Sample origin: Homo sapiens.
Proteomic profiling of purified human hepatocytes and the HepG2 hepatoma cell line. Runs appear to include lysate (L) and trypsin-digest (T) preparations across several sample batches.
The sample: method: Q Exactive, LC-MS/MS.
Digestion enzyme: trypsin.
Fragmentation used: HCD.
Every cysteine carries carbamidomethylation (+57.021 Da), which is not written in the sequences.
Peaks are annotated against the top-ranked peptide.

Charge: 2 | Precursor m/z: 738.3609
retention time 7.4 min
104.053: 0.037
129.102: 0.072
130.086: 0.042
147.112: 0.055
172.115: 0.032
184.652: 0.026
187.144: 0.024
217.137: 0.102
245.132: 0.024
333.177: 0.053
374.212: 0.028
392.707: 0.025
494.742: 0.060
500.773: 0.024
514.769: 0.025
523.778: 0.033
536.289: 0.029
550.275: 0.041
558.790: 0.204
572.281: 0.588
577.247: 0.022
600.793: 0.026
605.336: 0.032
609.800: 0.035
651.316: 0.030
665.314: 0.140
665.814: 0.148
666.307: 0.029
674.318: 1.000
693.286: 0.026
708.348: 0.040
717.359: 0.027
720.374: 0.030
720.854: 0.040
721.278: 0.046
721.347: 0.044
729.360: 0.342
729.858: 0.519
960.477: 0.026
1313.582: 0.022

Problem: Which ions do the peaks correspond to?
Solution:
- 104.053: immonium M
- 129.102: y1-H2O
- 130.086: y1-NH3
- 147.112: y1
- 217.137: a2
- 245.132: b2
- 333.177: y3
- 514.769: b8 2+
- 550.275: y9-NH3 2+
- 558.790: y9 2+
- 572.281: b9 2+
- 577.247: y5
- 600.793: b10 2+
- 665.314: b11 2+
- 665.814: b11 2+ 13C
- 729.360: precursor-H2O 2+
- 729.858: precursor-NH3 2+
- 960.477: y8

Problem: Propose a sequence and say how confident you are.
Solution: MIDRNLREDGEK
Estimated confidence: fairly high, 90%